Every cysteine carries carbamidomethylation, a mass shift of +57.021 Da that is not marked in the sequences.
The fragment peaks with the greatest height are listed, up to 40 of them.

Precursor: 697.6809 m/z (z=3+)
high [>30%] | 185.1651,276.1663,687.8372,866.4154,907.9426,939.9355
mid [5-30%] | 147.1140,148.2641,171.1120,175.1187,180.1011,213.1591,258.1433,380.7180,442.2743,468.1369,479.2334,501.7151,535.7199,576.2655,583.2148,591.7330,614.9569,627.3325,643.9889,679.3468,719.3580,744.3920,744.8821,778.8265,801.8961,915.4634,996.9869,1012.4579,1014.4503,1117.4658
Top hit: VLM(+15.99)EDISSREPVLSNEEK, fairly high, 90%
Modifications: oxidation on M3
Explained intensity: 47%
Cleavages seen: 8 of 17
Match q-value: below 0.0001
Protein match: Response regulator aspartate phosphatase (BATR1942_09930, A0ABN3ZBF2)
Residues: 61-78
Species: Bacillus atrophaeus
Neutral mass: 2090.021 Da
Order not shown by the fragments: V1-L2, S7-E10, P11-V12, L13-E17
Fragment ions: 147.1140 -> y1; 185.1651 -> a2; 213.1591 -> b2; 258.1433 -> y2-H2O; 679.3468 -> y12-NH3++; 687.8372 -> y12++; 719.3580 -> y6; 744.3920 -> y13++; 801.8961 -> y14++; 866.4154 -> y15++; 907.9426 -> y16-CH4SO++; 915.4634 -> y8; 939.9355 -> y16++

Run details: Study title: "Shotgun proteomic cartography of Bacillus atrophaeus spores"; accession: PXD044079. Organism(s): Bacillus atrophaeus ATCC 9372. Conditions of this sample: strain: ATCC 9372; material: spores; extract: SDS-PAGE single band, trypsin digest. Digestion: trypsin. The peptides were measured on Q Exactive HF.